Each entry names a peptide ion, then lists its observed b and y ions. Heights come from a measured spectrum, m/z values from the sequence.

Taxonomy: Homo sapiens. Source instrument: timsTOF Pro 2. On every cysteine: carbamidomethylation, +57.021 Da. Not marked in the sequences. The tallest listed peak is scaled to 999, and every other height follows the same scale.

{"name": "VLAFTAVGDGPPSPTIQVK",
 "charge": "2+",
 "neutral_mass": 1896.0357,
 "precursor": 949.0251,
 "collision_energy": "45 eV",
 "peaks": [[213.160,309,"b_2"],[284.197,290,"b_3"],[374.240,229,"y_3"],[431.265,172,"b_4"],[487.324,344,"y_4"],[532.313,200,"b_5"],[603.350,849,"b_6"],[685.424,401,"y_6"],[702.419,321,"b_7"],[759.440,124,"b_8"],[772.456,245,"y_7"],[869.509,261,"y_8"],[874.467,143,"b_9"],[931.488,248,"b_10"],[966.562,395,"y_9"],[1023.583,547,"y_10"],[1028.541,439,"b_11"],[1138.610,105,"y_11"],[1195.632,999,"y_12"],[1212.626,255,"b_13"],[1294.700,340,"y_13"],[1365.737,229,"y_14"],[1466.785,194,"y_15"]]}

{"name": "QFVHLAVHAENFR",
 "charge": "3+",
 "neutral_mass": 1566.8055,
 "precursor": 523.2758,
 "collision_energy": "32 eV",
 "peaks": [[276.134,252,"b_2"],[322.187,258,"y_2"],[348.695,200,"b_6²⁺"],[375.203,131,"b_3"],[387.188,246,"y_6²⁺"],[436.230,386,"y_3"],[436.722,553,"y_7²⁺"],[512.262,216,"b_4"],[528.783,328,"y_9²⁺"],[565.273,589,"y_4"],[597.312,340,"y_10²⁺"],[625.346,349,"b_5"],[636.310,999,"y_5"],[646.847,216,"y_11²⁺"],[696.383,164,"b_6"],[720.381,179,"y_12²⁺"],[773.369,613,"y_6"],[795.451,140,"b_7"],[872.437,67,"y_7"],[943.474,295,"y_8"],[1056.558,191,"y_9"]]}

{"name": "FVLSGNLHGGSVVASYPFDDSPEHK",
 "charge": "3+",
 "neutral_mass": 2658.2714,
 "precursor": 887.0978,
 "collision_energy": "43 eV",
 "peaks": [[536.241,685,"y_9²⁺"],[584.809,594,"b_12²⁺"],[597.299,678,"y_5"],[617.772,335,"y_10²⁺"],[618.325,517,"b_6"],[713.378,999,"b_15²⁺"],[827.353,671,"y_7"],[925.489,63,"b_9"],[1069.542,566,"b_11"],[1071.474,384,"y_9"],[1168.611,482,"b_12"],[1234.537,419,"y_10"],[1321.570,531,"y_11"],[1338.716,363,"b_14"],[1392.607,461,"y_12"]]}

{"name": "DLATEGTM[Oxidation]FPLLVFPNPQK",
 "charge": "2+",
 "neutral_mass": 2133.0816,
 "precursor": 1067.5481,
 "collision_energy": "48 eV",
 "peaks": [[583.320,794,"y_5"],[730.388,448,"y_6"],[942.541,467,"y_8"],[1055.625,570,"y_9"],[1079.471,523,"b_10"],[1305.640,999,"b_12"]]}

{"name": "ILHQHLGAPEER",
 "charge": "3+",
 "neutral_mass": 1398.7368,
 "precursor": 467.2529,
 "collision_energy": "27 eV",
 "peaks": [[304.162,367,"y_2"],[364.234,206,"b_3"],[400.232,574,"b_7²⁺"],[433.204,233,"y_3"],[435.751,336,"b_8²⁺"],[454.733,206,"y_8²⁺"],[492.293,354,"b_4"],[518.762,421,"y_9²⁺"],[530.257,824,"y_4"],[587.292,932,"y_10²⁺"],[601.294,493,"y_5"],[629.352,435,"b_5"],[643.834,229,"y_11²⁺"],[658.315,999,"y_6"],[742.436,40,"b_6"],[771.400,896,"y_7"],[799.457,426,"b_7"],[870.494,45,"b_8"],[908.458,560,"y_8"],[1036.517,197,"y_9"],[1096.590,40,"b_10"],[1173.576,130,"y_10"]]}

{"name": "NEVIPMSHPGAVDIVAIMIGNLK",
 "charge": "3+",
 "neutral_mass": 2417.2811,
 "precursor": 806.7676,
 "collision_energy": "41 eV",
 "peaks": [[244.093,371,"b_2"],[343.161,345,"b_3"],[374.240,442,"y_3"],[431.261,234,"y_4"],[456.245,389,"b_4"],[503.245,508,"b_9²⁺"],[536.333,270,"y_10²⁺"],[544.345,270,"y_5"],[674.322,407,"b_13²⁺"],[675.386,659,"y_6"],[684.339,40,"b_6"],[730.864,323,"b_14²⁺"],[755.937,252,"y_15²⁺"],[780.398,292,"b_15²⁺"],[788.470,256,"y_7"],[824.466,561,"y_16²⁺"],[859.507,358,"y_8"],[867.982,473,"y_17²⁺"],[872.459,261,"b_17²⁺"],[933.502,40,"y_18²⁺"],[958.575,482,"y_9"],[982.029,999,"y_19²⁺"],[1005.482,283,"b_9"],[1038.571,592,"y_20²⁺"],[1071.659,349,"y_10"],[1088.105,336,"y_21²⁺"],[1186.686,261,"y_11"],[1347.636,199,"b_13"],[1510.866,195,"y_15"]]}

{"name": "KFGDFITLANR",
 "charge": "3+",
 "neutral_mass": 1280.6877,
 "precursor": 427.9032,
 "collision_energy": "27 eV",
 "peaks": [[289.162,566,"y_2"],[333.192,505,"b_3"],[360.199,618,"y_3"],[405.213,505,"b_7²⁺"],[448.219,391,"b_4"],[473.283,927,"y_4"],[554.295,124,"b_10²⁺"],[574.331,999,"y_5"],[595.287,953,"b_5"],[687.415,360,"y_6"],[708.372,433,"b_6"],[809.419,242,"b_7"],[1153.600,46,"y_10"]]}

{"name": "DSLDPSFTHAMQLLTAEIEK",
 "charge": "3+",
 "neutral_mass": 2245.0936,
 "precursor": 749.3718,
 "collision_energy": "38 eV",
 "peaks": [[276.155,27,"y_2"],[316.150,63,"b_3"],[345.687,50,"y_6²⁺"],[389.239,54,"y_3"],[402.229,51,"y_7²⁺"],[431.177,304,"b_4"],[518.282,76,"y_4"],[522.800,53,"y_9²⁺"],[528.230,50,"b_5"],[589.319,139,"y_5"],[601.761,53,"b_11²⁺"],[615.262,43,"b_6"],[623.839,96,"y_11²⁺"],[665.790,49,"b_12²⁺"],[690.367,175,"y_6"],[692.369,84,"y_12²⁺"],[722.332,40,"b_13²⁺"],[742.893,80,"y_13²⁺"],[762.330,35,"b_7"],[803.451,286,"y_7"],[816.427,77,"y_14²⁺"],[829.398,46,"b_15²⁺"],[859.943,116,"y_15²⁺"],[863.378,16,"b_8"],[864.917,41,"b_16²⁺"],[908.469,999,"y_16²⁺"],[916.535,181,"y_8"],[965.983,342,"y_17²⁺"],[1000.437,51,"b_9"],[1022.525,111,"y_18²⁺"],[1044.594,82,"y_9"],[1071.474,32,"b_10"],[1175.634,91,"y_10"],[1202.515,51,"b_11"],[1246.671,75,"y_11"],[1330.573,18,"b_12"],[1383.730,15,"y_12"],[1443.657,5,"b_13"],[1484.778,32,"y_13"]]}